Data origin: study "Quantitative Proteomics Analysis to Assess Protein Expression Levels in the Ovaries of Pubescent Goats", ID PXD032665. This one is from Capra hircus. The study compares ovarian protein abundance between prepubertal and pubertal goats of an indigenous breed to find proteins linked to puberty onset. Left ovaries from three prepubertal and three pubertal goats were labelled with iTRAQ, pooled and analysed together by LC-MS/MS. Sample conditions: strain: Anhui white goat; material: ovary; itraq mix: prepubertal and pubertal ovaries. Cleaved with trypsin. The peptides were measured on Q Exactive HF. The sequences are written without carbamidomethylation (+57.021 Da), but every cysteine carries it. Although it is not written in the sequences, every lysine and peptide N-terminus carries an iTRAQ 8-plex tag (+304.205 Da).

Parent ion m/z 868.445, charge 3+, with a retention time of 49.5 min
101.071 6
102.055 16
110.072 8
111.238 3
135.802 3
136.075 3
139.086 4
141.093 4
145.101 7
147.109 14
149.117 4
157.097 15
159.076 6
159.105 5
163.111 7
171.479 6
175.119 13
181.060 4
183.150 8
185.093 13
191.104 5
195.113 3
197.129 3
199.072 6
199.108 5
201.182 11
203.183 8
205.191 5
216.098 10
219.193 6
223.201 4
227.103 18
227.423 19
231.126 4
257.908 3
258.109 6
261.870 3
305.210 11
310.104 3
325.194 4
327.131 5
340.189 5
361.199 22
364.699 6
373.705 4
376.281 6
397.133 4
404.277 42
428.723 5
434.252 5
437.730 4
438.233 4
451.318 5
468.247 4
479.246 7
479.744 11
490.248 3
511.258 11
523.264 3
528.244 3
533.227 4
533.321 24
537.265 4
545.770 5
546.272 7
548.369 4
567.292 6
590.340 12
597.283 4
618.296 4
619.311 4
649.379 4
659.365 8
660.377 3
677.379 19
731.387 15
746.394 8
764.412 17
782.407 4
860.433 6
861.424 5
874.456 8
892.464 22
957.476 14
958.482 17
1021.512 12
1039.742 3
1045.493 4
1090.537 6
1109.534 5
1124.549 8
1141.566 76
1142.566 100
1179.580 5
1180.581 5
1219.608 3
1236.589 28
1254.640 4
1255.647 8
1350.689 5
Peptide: VEGSSQESAGLIPSPELQEWR 0.99
Mods: only the fixed ones
Chemical formula: C106[13C]7H179N30[15N]O39
Monoisotopic mass: 2602.3182 Da
Matched intensity: 67%
Source protein: 55 kDa erythrocyte membrane protein (MPP1, A0A452ELI7)
Protein positions: 207-227
Order not shown by the fragments: S8-A9, P13-S14
Matched peaks: 101.071: immonium Q | 102.055: immonium E | 157.097: int. PS-28 | 159.076: int. SA | 175.119: y1 | 185.093: int. PS | 199.108: int. PE-28 | 216.098: int. SQ | 227.103: int. PE | 258.109: int. QE | 305.210: tag ion | 340.189: int. PEL | 361.199: y2 | 376.281: a1 | 404.277: b1 | 468.247: int. PELQ | 479.246: y7^2 | 490.248: y3 | 533.321: b2 | 590.340: b3 | 618.296: y4 | 619.311: y10-17^2 | 649.379: a4 | 659.365: b4-18 | 677.379: b4 | 731.387: y5 | 746.394: b5-18 | 764.412: b5 | 860.433: y6 | 874.456: b6-18 | 892.464: b6 | 957.476: y7 | 958.482: y7 isotope | 1021.512: b7 | 1090.537: b8-18 | 1124.549: y9-17 | 1141.566: y9 | 1142.566: y9 isotope | 1179.580: b9 | 1180.581: b9 isotope | 1236.589: b10 | 1254.640: y10 | 1350.689: y11-17